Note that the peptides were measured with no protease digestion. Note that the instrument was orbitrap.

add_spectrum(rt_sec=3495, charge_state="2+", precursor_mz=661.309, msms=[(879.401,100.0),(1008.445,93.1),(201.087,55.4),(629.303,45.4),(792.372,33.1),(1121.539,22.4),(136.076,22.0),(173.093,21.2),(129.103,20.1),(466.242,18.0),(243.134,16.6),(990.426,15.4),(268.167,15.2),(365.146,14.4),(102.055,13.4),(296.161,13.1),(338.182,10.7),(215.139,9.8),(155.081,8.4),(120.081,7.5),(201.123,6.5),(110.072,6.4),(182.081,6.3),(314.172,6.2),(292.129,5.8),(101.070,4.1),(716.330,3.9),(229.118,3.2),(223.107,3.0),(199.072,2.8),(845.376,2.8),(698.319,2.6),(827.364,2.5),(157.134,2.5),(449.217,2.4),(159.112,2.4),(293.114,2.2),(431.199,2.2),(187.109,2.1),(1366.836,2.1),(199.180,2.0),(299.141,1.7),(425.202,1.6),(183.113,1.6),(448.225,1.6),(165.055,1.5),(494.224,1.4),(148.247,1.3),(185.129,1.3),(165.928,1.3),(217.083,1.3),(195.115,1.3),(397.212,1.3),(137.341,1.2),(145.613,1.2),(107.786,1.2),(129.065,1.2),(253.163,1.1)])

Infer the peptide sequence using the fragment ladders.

Precursor m/z = 661.309, charge = 2+, neutral mass = 1320.603 Da.

Beginning at water plus a proton (19.018), read the y ions from the C-terminus:
y1 182.081: +163.063 = Y
y2 338.182: +156.101 = R
y3 466.242: +128.060 = Q
y4 629.303: +163.061 = Y
y5 792.372: +163.069 = Y
y6 879.401: +87.029 = S
y7 1008.445: +129.044 = E
y8 1121.539: +113.094 = L/I
Taking the last y ion from MH+ leaves 200.07 = a mass that would fit A + E, or C + P

b ions: N-terminus first, starting mass one proton (1.007):
b2 201.087: +200.080 = a mass that would fit A + E, or C + P
b3 314.172: +113.085 = L/I

Sequence with mass gaps: <200.080>LESYYQRY. Leu and Ile weigh the same, so both are written L.

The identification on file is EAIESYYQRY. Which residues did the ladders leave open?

The gap of 200.080 is EA, calculated 200.080.
Calculated mass 1320.599 Da; observed 1320.603 Da.

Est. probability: 99%
Fragment matches:
* 101.070 = Imm-Q
* 102.055 = a1
* 136.076 = Imm-Y
* 157.134 = internal AI-CO
* 173.093 = a2
* 182.081 = y1
* 185.129 = internal AI
* 199.072 = internal ES-H2O
* 201.087 = b2
* 215.139 = internal IE-CO
* 217.083 = internal ES
* 243.134 = internal IE
* 292.129 = internal YQ
* 296.161 = b3-H2O
* 314.172 = b3
* 338.182 = y2
* 425.202 = b4-H2O
* 431.199 = y6-H2O++
* 449.217 = y3-NH3
* 466.242 = y3
* 629.303 = y4
* 792.372 = y5
* 879.401 = y6
* 990.426 = y7-H2O
* 1008.445 = y7
* 1121.539 = y8